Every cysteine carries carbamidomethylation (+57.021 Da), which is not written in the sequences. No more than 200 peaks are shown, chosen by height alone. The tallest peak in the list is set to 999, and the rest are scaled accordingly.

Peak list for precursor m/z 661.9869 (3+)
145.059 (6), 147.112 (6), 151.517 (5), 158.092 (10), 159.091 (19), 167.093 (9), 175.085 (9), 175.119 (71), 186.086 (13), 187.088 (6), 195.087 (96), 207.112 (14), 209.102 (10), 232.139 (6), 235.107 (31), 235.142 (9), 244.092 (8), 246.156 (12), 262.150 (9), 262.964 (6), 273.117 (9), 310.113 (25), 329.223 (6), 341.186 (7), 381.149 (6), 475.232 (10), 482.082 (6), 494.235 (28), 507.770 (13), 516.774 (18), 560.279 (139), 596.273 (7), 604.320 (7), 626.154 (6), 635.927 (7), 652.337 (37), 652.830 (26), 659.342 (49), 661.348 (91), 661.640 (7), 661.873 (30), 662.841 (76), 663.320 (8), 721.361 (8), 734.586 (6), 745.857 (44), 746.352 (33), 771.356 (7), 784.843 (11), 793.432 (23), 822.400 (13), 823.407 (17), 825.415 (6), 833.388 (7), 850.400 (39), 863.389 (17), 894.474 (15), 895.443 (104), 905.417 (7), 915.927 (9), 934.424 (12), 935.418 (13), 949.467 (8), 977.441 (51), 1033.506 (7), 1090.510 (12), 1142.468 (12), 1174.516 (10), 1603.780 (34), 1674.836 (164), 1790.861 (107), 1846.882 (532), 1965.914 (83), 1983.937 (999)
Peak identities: 175.12: y1; 596.27: y9^2; 652.83: y10^2; 745.86: y11^2; 1603.78: y12; 1674.84: y13; 895.44: y14^2; 1846.88: y15; 195.09: b2; 310.11: b3; 381.15: b4; 494.24: b5; 784.84: b13^2; 905.42: b15^2; 158.09: y1-NH3; 1174.52: y9-NH3; 167.09: a2; 1983.94: parent; 244.09: int NE; 159.09: W immonium; 746.35: y11^2+i
What it could be:
- HGN[Deamidated]ALWLNERECSIQR - 99%
PTMs: deamidation on N3 | Elemental formula: C83H130N28O27S | Theoretical neutral mass: 1982.9381 Da | Share of listed intensity explained: 66% | Backbone bonds with an ion: 9 of 15 | Protein: Propionyl-CoA carboxylase alpha chain, mitochondrial (pcca-1, Q19842) | Precursor neutral mass: 1982.939 Da | Order not fixed by the main ion series: N8-S13, I14-Q15

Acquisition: Sample organism: Caenorhabditis elegans. Conditions of this sample: material: whole worm lysate, RNA bait pulldown; time: gravid adult; medium: NGM plates with E. coli HB101. Enzymatic digestion was performed using trypsin. Data were collected on Q Exactive. Fragment m/z values are singly charged equivalents where a charge could be assigned, and as recorded otherwise.